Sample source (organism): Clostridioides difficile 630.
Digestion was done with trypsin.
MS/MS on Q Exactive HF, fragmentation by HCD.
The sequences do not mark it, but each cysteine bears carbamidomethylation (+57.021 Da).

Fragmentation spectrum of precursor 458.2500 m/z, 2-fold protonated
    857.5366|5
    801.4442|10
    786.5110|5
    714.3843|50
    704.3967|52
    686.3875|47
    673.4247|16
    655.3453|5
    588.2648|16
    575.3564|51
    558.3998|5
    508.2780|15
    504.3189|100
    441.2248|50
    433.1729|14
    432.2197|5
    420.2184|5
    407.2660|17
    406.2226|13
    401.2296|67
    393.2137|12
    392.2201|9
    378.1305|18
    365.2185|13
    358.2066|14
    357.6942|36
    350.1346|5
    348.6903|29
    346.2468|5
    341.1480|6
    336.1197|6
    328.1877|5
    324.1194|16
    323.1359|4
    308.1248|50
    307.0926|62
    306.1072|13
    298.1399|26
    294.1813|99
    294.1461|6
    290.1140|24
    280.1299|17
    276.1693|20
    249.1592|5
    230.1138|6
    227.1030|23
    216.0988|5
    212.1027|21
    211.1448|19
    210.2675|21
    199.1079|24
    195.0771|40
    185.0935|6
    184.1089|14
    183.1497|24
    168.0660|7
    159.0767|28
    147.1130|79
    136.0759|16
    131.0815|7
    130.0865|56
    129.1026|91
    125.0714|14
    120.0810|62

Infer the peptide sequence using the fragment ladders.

Precursor record: m/z 458.2500 | charge 2+ | neutral mass 914.485 Da.

Reading the y ions from the C-terminus, with water plus a proton (19.018) as the start:
y1 147.1130: +128.0952 = K
y2 294.1813: +147.0683 = F
y3 407.2660: +113.0847 = L/I
y4 504.3189: +97.0529 = P
y5 575.3564: +71.0375 = A
y6 704.3967: +129.0403 = E
y7 801.4442: +97.0475 = P
Gap between the last y ion and the whole peptide (MH+): 114.05 = N

Start at 1.007 (a proton) and follow the b series from the N-terminus:
b2 212.1027: +211.0954 = a gap that could be N + P
b3 341.1480: +129.0453 = E

The peptide matched here is NPEAPIFK; its mass is calculated as 914.486 Da. Caveat: nothing in these steps tells L from I.

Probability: 0.99
What each peak is: immonium F = 120.0810 | y1-H2O = 129.1026 | y1-NH3 = 130.0865 | y1 = 147.1130 | int PI-CO = 183.1497 | a2 = 184.1089 | b2-NH3 = 195.0771 | int PE-CO = 199.1079 | int PI = 211.1448 | b2 = 212.1027 | int PE = 227.1030 | y2-H2O = 276.1693 | int PEA-H2O = 280.1299 | y2 = 294.1813 | int PEA = 298.1399 | b3-H2O = 323.1359 | b3-NH3 = 324.1194 | b3 = 341.1480 | y7-H2O^2 = 392.2201 | y7^2 = 401.2296 | y3 = 407.2660 | y4 = 504.3189 | int PEAPI = 508.2780 | y5 = 575.3564 | int PEAPIF = 655.3453 | y6-H2O = 686.3875 | y6 = 704.3967 | y7 = 801.4442
Likely also present: TGAASGAAIDVLAKK [z=3] - b2 = 159.0767 | b3 = 230.1138 | y3 = 346.2468 | y5 = 558.3998 | y6 = 673.4247 | y7 = 786.5110